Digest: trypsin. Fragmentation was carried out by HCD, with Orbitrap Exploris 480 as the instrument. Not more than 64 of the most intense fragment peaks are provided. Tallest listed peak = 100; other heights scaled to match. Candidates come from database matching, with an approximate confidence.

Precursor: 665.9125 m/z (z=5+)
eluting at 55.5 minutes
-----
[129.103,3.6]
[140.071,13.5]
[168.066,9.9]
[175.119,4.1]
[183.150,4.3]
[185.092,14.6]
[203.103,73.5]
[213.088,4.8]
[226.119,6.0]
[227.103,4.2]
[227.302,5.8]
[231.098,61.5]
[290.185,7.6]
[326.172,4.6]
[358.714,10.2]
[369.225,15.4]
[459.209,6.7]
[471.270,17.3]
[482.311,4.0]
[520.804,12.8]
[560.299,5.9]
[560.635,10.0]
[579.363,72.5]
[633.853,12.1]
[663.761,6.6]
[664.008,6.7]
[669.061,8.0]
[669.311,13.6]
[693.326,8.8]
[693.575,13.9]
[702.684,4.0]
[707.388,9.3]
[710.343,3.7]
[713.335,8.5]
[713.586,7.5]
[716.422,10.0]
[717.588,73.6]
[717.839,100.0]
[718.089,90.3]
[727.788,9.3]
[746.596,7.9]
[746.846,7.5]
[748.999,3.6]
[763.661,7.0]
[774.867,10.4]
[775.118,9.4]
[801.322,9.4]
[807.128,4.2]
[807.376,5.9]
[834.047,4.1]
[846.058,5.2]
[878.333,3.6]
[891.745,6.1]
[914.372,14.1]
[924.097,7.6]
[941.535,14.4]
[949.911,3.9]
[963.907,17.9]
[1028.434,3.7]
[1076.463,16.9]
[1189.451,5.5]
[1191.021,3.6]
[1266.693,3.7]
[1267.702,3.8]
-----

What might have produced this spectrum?
1. TELDPPHDSNDDSSHHQFPEVPQHPLPPR 0.99

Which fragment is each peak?
y1 = 175.119, a2 = 203.103, b2-H2O = 213.088, internal PQ = 226.119, internal PE = 227.103, b2 = 231.098, y5^2+ = 290.185, b3-H2O = 326.172, y6^2+ = 358.714, y3 = 369.225, b4 = 459.209, y8^2+ = 471.270, y4 = 482.311, y9^2+ = 520.804, y14^3+ = 560.299, y14^3+ isotope = 560.635, y5 = 579.363, y11^2+ = 633.853, y17^3+ = 664.008, y12^2+ = 707.388, y6 = 716.422, y22^3+ = 846.058, y23^3+ = 891.745, y24^3+ = 924.097, y8 = 941.535, y11 = 1266.693, y11 isotope = 1267.702

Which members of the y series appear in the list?
y1, y3, y4, y5, y6, y8, y9, y11, y12, y14, y17, y22, y23 and y24.

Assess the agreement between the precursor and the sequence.
Since the calculated m/z is 665.9110, the error works out to +2.3 ppm.

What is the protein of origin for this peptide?
Protein HOMOLOG OF MAMMALIAN LYST-INTERACTING PROTEIN 5 (LIP5, Q9SZ15), residues 190 to 218; it is shared, with other genes numbering 2.